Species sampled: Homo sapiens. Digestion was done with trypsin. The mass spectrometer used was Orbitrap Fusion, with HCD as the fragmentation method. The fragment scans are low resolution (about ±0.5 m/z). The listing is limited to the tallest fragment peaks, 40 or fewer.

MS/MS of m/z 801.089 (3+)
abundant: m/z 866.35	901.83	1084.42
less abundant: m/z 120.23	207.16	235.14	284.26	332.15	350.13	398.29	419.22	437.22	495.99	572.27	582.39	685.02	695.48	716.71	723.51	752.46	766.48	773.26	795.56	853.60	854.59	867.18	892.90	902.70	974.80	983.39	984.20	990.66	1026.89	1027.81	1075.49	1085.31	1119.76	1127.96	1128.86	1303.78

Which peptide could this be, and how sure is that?
FSDSYASVIKALEHSALAINHK
Probability: 0.99
Runners-up: -

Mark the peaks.
  120.23 F immonium
  207.16 a2
  235.14 b2
  284.26 y2
  332.15 b3-H2O
  350.13 b3
  398.29 y3
  419.22 b4-H2O
  437.22 b4
  495.99 y9^2+
  572.27 a5
  582.39 y5
  685.02 y19^3+
  695.48 y6
  716.71 y13^2+
  723.51 y20^3+
  752.46 y21^3+ or b21^3+
  766.48 y7
  773.26 y14^2+
  853.60 y8
  854.59 y8 M+1
  866.35 y16^2+
  901.83 y17^2+
  983.39 y18^2+
  990.66 y9
  1026.89 y19^2+
  1084.42 y20^2+
  1119.76 y10 or b21-NH3^2+
  1127.96 y21^2+ or b21^2+
  1303.78 y12

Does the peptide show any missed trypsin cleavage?
1 found, after K10.

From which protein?
CTP synthase 1 (CTPS1, P17812), residues 310 to 331.